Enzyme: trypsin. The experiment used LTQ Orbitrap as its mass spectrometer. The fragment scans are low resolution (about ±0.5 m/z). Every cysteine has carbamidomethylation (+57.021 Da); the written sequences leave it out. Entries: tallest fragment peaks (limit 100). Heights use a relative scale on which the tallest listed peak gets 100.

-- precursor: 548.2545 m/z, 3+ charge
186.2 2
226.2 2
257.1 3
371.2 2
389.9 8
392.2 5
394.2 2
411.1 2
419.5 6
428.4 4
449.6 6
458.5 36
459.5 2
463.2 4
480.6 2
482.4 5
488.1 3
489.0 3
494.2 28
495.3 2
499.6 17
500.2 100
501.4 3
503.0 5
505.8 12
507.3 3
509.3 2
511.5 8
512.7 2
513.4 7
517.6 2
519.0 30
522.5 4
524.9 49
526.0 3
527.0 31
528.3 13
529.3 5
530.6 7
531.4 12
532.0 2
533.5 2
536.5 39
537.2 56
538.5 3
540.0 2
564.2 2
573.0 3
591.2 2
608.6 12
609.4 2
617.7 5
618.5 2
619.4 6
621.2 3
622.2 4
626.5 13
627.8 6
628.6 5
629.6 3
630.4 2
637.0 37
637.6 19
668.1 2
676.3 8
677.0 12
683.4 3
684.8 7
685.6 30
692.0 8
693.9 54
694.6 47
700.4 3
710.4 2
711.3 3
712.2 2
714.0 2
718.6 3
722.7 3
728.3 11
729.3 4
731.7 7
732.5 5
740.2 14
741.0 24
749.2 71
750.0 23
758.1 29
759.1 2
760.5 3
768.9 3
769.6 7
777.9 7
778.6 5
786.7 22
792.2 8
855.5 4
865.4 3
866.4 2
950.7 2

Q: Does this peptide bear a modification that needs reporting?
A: No, none.

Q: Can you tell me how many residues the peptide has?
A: Number of residues: 14.

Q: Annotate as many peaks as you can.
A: 392.2 = y3 +MNK, 622.2 = y5 +TE, 389.9 = y6++ +R, 458.5 = y7++ +H, 527.0 = y8++ +H, 608.6 = y9++ +Y, 637.0 = y10++ +G, 693.9 = y11++ +N, 758.1 = y12++ +Q, 505.8 = y12+++, 786.7 = y13++ +G, 524.9 = y13+++, 257.1 = b3 +AGQ, 371.2 = b4 +N, 591.2 = b6 +GY, 728.3 = b7 +H, 865.4 = b8 +H, 511.5 = b9++ +R, 626.5 = b11++ +TE, 692.0 = b12++ +M, 749.2 = b13++ +N, 499.6 = b13+++ or y12-H2O+++, 740.2 = b13-H2O++ or b13-NH3++, 729.3 = b7 isotope

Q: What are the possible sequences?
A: AGQNGYHHRTEMNK
Confidence in the match: 99%

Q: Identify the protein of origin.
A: Large ribosomal subunit protein uL3 (RPL3, P35684), residues 270 to 283 (shared; other genes: 1).